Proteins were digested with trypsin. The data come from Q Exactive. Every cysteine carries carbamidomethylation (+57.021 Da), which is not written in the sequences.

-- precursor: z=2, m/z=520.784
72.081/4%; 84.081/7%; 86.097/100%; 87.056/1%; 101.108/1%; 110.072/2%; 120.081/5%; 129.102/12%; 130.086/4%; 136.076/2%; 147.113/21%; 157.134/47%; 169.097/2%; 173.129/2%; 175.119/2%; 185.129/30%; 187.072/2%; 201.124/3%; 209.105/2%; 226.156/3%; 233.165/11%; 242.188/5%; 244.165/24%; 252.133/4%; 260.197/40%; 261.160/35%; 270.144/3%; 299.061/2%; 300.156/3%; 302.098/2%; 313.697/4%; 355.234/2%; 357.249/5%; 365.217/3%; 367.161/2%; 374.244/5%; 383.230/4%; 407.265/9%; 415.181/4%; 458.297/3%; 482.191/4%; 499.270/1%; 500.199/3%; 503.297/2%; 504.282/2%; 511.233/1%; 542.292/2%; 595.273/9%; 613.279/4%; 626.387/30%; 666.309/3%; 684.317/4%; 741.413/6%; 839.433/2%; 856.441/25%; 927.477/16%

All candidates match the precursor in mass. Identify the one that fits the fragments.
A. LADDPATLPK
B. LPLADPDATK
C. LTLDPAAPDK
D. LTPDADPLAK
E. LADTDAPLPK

A, sequence LADDPATLPK.

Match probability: 99%
Matched peaks:
  147.11 y1
  244.17 y2
  357.25 y3
  458.30 y4
  626.39 y6
  313.70 y6^2
  741.41 y7
  856.44 y8
  927.48 y9
  185.13 b2
  300.16 b3
  415.18 b4
  684.32 b7
  129.10 y1-H2O
  130.09 y1-NH3
  226.16 y2-H2O
  666.31 b7-H2O
  157.13 a2
  169.10 internal PA
  187.07 internal AD
  252.13 internal PAT-H2O
  270.14 internal PAT
  302.10 internal ADD
  383.23 internal PATL
  84.08 imm K-NH3
  86.10 imm L/I
  101.11 imm K